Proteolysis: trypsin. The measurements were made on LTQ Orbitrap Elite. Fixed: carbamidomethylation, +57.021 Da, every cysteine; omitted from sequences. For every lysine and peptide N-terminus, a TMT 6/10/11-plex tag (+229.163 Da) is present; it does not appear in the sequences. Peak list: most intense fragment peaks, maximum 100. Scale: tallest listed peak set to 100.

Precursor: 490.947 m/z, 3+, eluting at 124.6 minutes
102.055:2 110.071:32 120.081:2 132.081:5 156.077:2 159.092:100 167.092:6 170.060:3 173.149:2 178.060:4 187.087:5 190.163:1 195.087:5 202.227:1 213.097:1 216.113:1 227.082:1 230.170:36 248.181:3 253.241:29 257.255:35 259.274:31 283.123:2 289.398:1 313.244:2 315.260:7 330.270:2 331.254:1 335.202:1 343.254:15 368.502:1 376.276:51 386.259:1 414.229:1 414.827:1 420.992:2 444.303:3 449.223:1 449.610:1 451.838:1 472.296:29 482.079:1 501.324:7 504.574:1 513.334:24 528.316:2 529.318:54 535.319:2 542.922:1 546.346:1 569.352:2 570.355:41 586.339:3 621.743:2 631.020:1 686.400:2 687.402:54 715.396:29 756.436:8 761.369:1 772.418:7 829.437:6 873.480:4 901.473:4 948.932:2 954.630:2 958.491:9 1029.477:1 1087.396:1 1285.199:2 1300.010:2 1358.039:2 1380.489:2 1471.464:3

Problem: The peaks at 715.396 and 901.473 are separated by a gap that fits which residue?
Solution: A difference of 186.077 is observed; it matches tryptophan (W), residue mass 186.079.

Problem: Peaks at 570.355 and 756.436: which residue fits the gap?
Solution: Peak-to-peak difference 186.081; matches tryptophan (W), residue mass 186.079.

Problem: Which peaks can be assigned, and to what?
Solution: 376.28 (y1) | 513.33 (y2) | 570.36 (y3) | 756.44 (y4) | 343.25 (b1) | 472.30 (b2) | 529.32 (b3) | 715.40 (b4) | 901.47 (b5) | 958.49 (b6) | 315.26 (a1) | 444.30 (a2) | 501.32 (a3) | 687.40 (a4) | 873.48 (a5) | 167.09 (internal-GH-28) | 195.09 (internal-GH) | 102.06 (E immonium) | 110.07 (H immonium) | 159.09 (W immonium) | 230.17 (cleaved tag)

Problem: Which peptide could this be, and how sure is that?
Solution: LEGWWGHK
Est. probability: 99%